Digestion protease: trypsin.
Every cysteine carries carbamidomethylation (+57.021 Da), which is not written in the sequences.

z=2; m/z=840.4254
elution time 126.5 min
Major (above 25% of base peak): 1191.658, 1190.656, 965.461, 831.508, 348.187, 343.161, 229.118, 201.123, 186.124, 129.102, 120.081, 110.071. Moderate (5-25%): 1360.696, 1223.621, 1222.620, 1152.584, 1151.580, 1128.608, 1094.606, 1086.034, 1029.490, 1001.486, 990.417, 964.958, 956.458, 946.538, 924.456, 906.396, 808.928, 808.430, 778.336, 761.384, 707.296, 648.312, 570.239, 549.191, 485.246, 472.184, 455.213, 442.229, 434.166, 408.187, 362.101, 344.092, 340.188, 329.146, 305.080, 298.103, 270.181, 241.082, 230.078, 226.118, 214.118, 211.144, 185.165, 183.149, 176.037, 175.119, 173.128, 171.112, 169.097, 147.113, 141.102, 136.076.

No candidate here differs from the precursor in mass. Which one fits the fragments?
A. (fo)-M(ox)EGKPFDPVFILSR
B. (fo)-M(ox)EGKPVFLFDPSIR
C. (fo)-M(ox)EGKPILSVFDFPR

A
Number of matched b and y ions: 7 for A, 5 for B and 5 for C.

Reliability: good, 85%
Peaks accounted for:
- 120.081: immonium F
- 175.119: y1
- 176.037: b1
- 241.082: b2-64
- 298.103: b3-64
- 305.080: b2
- 344.092: b3-18
- 362.101: b3
- 472.184: b4-18
- 808.430: precursor-64^2
- 831.508: y7
- 946.538: y8
- 1190.656: y10
- 1191.658: y10 iso1